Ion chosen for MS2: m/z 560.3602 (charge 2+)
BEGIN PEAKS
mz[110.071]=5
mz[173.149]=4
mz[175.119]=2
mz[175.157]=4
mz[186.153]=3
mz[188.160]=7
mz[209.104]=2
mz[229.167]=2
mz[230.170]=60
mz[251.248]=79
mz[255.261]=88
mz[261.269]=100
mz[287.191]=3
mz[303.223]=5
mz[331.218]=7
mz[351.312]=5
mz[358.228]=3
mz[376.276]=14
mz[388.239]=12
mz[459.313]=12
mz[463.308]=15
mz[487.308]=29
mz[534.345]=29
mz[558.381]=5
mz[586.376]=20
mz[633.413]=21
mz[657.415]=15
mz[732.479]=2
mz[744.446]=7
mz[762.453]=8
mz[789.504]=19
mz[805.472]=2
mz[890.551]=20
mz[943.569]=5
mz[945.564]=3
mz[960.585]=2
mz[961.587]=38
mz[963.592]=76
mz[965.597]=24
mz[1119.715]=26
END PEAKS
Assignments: 376.276 = y1 +K(tmt), 463.308 = y2 +S, 534.345 = y3 +A, 633.413 = y4 +V, 732.479 = y5 +V, 789.504 = y6 +G, 331.218 = b1 +(tmt)-T, 388.239 = b2 +G, 487.308 = b3 +V, 586.376 = b4 +V, 657.415 = b5 +A, 744.446 = b6 +S, 358.228 = y5-NH3(2+), 303.223 = a1, 459.313 = a3, 558.381 = a4, 1119.715 = precursor, 230.170 = intact tag
Interpretation: (tmt)-TGVVASK(tmt)
Confidence in the match: 99%
PTMs: a TMT 6/10/11-plex tag on the N-terminus and a TMT 6/10/11-plex tag on K7
Chemical formula: C44[13C]8H92N10[15N]2O14
Mass error: -0.6 ppm
Bond coverage: 6 of 6
Measured neutral mass: 1118.706 Da

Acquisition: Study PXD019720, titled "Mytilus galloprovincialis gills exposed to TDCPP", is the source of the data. The sample was obtained from Mytilus galloprovincialis. Experimental condition: run type: fraction series; material: gills; mixed conditions: control, solvent control (acetone) and TDCPP 10 µg/L at 7 and 28 days; extract: high pH reversed-phase peptide fraction; fraction: fraction 6. Digested with trypsin. The mass spectrometer was LTQ Orbitrap Elite.